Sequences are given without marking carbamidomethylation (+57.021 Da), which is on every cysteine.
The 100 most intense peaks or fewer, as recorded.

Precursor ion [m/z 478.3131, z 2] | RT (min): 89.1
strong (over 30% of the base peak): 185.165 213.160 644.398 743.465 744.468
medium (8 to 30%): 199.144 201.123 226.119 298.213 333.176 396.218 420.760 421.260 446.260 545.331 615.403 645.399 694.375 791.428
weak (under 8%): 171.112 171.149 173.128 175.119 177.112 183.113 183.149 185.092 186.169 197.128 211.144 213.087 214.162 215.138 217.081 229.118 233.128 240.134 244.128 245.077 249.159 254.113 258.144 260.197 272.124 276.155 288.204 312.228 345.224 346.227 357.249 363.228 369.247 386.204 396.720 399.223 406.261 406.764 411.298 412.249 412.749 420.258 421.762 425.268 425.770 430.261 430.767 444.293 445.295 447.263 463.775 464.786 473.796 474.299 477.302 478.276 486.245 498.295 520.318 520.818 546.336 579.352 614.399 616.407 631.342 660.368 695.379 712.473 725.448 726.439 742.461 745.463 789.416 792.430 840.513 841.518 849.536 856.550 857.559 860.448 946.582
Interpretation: VIVVVLGEK
Posterior probability: 0.99
Also possible: -
Calculated mass: 954.6114 Da; Mass error: +0.3 ppm; Share of listed intensity explained: 57%; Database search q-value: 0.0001; From protein: YjbQ family protein (aq_1965, O67777); Residues: 126-134; Precursor neutral mass: 954.612 Da; Order not shown by the fragments: E8-K9
Peak assignments: internal LG (171.112), internal VV-CO (171.149), a2 (185.165), a2 isotope (186.169), internal VV (199.144), b2 (213.160), b2 isotope (214.162), y2-H2O (258.144), y2 (276.155), internal VVV (298.213), b3 (312.228), y3 (333.176), y7-H2O^2 (363.228), internal VVLG (369.247), internal VLGE (399.223), b4 (411.298), y4 (446.260), y4 isotope (447.263), y5 (545.331), y5 isotope (546.336), y6 (644.398), y6 isotope (645.399), y7-H2O (725.448), y7-NH3 (726.439), y7 (743.465), y7 isotope (744.468), y8 (856.550), y8 isotope (857.559)

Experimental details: This sample is of Aquifex aeolicus origin. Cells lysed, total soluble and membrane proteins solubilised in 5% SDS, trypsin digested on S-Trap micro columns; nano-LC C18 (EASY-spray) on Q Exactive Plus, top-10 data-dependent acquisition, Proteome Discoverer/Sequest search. Recorded for this sample: strain: VF5; material: cells; medium: SME mineral medium with thiosulfate under H2/CO2; time: late exponential phase; extract: total protein extract (5% SDS), S-Trap digestion. Digestion protease: trypsin. MS/MS fragmentation: HCD.